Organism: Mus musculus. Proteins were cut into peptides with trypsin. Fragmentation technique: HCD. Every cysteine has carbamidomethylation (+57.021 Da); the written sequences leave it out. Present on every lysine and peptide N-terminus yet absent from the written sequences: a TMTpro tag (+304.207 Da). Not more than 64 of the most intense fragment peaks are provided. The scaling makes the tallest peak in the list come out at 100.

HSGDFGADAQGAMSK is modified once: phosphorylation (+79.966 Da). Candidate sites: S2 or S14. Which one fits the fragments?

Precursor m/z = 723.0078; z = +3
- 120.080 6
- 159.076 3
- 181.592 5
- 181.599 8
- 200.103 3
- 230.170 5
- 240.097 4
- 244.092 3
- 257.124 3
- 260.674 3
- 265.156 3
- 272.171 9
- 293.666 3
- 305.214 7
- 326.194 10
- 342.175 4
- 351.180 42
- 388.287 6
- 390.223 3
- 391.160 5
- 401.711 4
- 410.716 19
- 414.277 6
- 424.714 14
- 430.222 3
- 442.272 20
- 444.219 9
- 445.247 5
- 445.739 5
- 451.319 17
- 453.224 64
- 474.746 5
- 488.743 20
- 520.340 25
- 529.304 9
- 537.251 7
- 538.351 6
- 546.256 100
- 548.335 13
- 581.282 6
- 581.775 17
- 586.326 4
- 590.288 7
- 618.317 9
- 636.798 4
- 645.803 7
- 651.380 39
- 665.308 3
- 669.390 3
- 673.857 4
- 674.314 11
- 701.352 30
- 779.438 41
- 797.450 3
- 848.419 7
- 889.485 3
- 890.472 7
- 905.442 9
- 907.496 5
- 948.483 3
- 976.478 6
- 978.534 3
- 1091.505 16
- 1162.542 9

It is S14, and not S2, that fits b_4^2 at 351.180, b_6^2 at 453.224 and b_8^2 at 546.256. HSGDFGADAQGAMS(+79.97)K, modified at S14.

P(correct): 99%
Ions assigned: 546.256 b_8^2, 453.224 b_6^2, 351.180 b_4^2, 779.438 y_5-98, 651.380 y_3-98, 701.352 b_4, 520.340 y_2-98, 488.743 b_7^2, 442.272 b_1, 581.775 b_9^2, 451.319 y_1, 1091.505 b_8, 424.714 b_5^2, 674.314 b_11^2, 326.194 y_3-98^2, 905.442 b_6, 1162.542 b_9, 444.219 b_6-18^2, 618.317 y_2, 529.304 b_2, 848.419 b_5, 305.214 tag ion, 537.251 b_8-18^2, 645.803 b_10^2, 976.478 b_7, 120.080 imm F, 414.277 a_1, 907.496 y_6-98, 391.160 int. DFGA, 586.326 b_3, 342.175 b_4-18^2, 636.798 b_10-18^2, 948.483 a_7, 665.308 b_11-18^2, 257.124 int. AQG, 260.674 y_2-98^2, 265.156 b_2^2, 978.534 y_7-98, 293.666 b_3^2, 390.223 y_5-98^2, 244.092 int. GAD, 200.103 int. AQ